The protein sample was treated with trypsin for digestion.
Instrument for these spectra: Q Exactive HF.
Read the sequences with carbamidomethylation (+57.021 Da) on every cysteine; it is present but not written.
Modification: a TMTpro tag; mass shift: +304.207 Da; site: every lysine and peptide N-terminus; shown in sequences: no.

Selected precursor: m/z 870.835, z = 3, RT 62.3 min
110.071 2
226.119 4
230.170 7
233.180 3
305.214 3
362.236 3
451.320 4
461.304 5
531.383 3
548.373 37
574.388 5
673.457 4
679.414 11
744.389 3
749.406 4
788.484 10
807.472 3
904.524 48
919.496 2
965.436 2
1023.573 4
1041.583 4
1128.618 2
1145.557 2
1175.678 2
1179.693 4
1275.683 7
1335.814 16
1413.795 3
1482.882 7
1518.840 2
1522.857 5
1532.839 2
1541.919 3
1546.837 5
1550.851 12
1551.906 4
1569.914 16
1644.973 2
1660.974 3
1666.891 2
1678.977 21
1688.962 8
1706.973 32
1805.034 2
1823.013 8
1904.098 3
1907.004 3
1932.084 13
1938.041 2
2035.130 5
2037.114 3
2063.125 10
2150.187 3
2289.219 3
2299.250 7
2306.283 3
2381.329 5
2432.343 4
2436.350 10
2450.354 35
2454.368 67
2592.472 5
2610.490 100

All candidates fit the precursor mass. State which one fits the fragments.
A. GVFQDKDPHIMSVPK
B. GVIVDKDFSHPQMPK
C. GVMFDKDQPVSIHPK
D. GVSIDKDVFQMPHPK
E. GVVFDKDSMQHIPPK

Choice B (GVIVDKDFSHPQMPK). In terms of matched b and y ions, the counts are 6 for A, 23 for B, 6 for C, 8 for D and 6 for E.

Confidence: 0.99
Peaks accounted for:
- y1, 451.320
- y2, 548.373
- y3, 679.414
- y4, 807.472
- y5, 904.524
- y6, 1041.583
- y7, 1128.618
- y8, 1275.683
- y10, 1823.013
- y11, 1938.041
- y12, 2037.114
- y13, 2150.187
- b1, 362.236
- b2, 461.304
- b3, 574.388
- b4, 673.457
- b5, 788.484
- b7, 1335.814
- b8, 1482.882
- b9, 1569.914
- b10, 1706.973
- b12, 1932.084
- b13, 2063.125
- b9-18, 1551.906
- b10-18, 1688.962
- a9, 1541.919
- a10, 1678.977
- a12, 1904.098
- a13, 2035.130
- prec, 2610.490
- int. PQ, 226.119
- imm. H, 110.071
- intact tag, 305.214